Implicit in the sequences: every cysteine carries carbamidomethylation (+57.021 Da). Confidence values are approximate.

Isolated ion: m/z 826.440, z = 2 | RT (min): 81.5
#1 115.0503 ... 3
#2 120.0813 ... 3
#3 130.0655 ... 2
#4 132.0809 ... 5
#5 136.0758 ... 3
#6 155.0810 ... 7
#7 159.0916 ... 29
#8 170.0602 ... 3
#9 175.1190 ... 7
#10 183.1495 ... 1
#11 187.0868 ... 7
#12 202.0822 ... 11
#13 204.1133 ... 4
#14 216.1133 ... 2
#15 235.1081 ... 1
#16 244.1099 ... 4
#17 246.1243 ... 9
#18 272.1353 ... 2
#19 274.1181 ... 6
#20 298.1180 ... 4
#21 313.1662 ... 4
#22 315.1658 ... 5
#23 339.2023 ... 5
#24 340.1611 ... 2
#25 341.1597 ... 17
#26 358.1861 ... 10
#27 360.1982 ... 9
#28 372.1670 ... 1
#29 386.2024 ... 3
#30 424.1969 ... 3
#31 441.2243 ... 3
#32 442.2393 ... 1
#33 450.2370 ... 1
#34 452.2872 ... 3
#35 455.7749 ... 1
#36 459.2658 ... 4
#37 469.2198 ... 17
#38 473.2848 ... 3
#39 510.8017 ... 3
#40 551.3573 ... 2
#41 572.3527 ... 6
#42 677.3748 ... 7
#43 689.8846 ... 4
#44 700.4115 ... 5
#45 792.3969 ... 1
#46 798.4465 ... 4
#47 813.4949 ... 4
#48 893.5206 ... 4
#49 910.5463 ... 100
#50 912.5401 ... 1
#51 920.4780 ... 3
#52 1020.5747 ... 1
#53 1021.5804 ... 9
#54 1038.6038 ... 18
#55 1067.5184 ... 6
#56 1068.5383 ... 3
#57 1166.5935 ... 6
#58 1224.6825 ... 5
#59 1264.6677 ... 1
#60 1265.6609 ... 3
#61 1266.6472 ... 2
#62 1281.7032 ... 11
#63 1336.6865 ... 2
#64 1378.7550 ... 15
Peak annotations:
175.1190	y1
360.1982	y3
459.2658	y4
572.3527	y5
700.4115	y6
813.4949	y7
910.5463	y8
455.7749	y8^2+
1038.6038	y9
1224.6825	y10
1281.7032	y11
1378.7550	y12
689.8846	y12^2+
274.1181	b2
442.2393	y4-NH3
893.5206	y8-NH3
1021.5804	y9-NH3
1264.6677	y11-NH3
246.1243	a2
155.0810	int PG
216.1133	int GW-CO
244.1099	int GW
339.2023	int QPL
341.1597	int WPG
372.1670	int GWQ
452.2872	int PLQL
469.2198	int PGWQ
551.3573	int PLQLV
159.0916	imm. W
Sequences that fit:
* SWPGWQPLQLVGQR (prob. 99%)
Mods: none; Monoisotopic mass: 1650.8631 Da; Intensity explained: 71%; Cleavages seen: 11 of 13; Observed mass: 1650.865 Da; Residues whose order the peaks leave open: S1-W2, G12-Q13

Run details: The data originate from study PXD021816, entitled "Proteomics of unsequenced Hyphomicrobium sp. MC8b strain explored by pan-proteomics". Taxon: Hyphomicrobium sp. MC8b. Recorded for this sample: strain: MC8b; material: cells; medium: mineral minimal medium; time: exponential phase; genome: PRJEB40967. The peptides result from digestion with trypsin. Instrument = Q Exactive HF.